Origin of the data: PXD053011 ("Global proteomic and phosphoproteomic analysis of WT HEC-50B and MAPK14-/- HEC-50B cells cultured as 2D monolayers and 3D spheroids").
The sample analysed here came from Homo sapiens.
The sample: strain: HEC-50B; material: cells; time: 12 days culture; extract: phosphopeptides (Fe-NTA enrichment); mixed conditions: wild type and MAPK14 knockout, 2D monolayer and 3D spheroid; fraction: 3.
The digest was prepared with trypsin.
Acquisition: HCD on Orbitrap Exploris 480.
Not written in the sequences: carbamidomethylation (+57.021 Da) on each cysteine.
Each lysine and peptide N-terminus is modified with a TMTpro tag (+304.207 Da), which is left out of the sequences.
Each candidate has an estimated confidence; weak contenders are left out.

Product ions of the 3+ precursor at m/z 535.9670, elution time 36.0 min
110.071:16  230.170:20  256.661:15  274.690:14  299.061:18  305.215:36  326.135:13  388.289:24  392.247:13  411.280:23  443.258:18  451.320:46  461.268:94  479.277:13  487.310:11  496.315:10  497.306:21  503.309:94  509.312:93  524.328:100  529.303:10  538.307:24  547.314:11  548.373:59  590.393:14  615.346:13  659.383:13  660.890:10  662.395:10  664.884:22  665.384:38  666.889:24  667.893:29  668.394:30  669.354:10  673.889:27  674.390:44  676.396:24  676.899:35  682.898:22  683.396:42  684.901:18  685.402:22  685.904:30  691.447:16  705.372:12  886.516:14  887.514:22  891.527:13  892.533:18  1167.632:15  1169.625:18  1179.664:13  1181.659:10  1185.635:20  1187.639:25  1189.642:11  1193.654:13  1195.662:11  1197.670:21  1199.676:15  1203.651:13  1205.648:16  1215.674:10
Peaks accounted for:
y6++	524.33
prec-H3PO4+++	503.31
b2-H3PO4	461.27
y1	451.32
intact tag	305.22
y4++	411.28
y3-NH3	691.45
y2-NH3	590.39
b1	392.25
b7-H3PO4++	529.30
Assignment: SS[Phospho]PELTRK
Estimated confidence: fairly high, 95%
Molecular formula: C54[13C]14H119N14[15N]4O23P; Theoretical neutral mass: 1604.8784 Da; Mass error: +0.5 ppm; Bond coverage: 4 of 7; Source protein: Serine/arginine repetitive matrix protein 2 (SRRM2, Q9UQ35); Organism: Homo sapiens; Observed mass: 1604.879 Da